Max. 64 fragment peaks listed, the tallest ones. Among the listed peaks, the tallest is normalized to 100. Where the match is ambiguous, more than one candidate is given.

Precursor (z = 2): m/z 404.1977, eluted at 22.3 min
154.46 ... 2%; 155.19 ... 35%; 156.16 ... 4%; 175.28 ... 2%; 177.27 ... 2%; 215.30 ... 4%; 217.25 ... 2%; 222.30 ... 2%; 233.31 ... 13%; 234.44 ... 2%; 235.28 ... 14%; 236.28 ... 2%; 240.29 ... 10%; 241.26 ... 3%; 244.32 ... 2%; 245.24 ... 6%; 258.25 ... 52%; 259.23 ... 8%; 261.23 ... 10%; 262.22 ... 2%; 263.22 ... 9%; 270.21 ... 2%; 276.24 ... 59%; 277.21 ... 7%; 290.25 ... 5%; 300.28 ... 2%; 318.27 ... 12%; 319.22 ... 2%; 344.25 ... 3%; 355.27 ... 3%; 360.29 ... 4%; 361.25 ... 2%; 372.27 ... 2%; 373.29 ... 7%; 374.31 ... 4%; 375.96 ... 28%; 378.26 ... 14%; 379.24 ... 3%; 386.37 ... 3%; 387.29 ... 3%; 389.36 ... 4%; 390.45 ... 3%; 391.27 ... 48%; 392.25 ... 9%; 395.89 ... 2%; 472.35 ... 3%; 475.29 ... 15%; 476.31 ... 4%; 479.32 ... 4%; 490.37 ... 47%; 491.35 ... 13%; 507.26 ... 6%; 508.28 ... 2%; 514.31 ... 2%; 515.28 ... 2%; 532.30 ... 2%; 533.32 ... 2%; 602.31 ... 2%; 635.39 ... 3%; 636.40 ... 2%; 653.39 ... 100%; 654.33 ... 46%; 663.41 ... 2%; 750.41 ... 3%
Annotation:
276.24: y2
391.27: y3
490.37: y4
653.39: y5
750.41: y6
375.96: y6 2+
155.19: b2
318.27: b3
532.30: b5
258.25: y2-H2O
373.29: y3-H2O
472.35: y4-H2O
635.39: y5-H2O
290.25: a3
392.25: y3 isotope
491.35: y4 isotope
654.33: y5 isotope
Sequences that fit:
1. GPYVDEK, 99%
Modifications: none; Chemical formula: C36H54N8O13; Theoretical neutral mass: 806.3810 Da; Matched intensity: 70%; Bonds covered: 5 of 6; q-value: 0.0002

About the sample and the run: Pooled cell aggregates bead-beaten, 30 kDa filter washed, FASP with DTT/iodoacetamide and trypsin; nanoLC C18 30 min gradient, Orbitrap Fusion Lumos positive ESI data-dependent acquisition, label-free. Enzymatic digestion was performed using trypsin. Instrument = Orbitrap Fusion Lumos; fragmentation = HCD. MS2 resolution: low (0.5 m/z tolerance).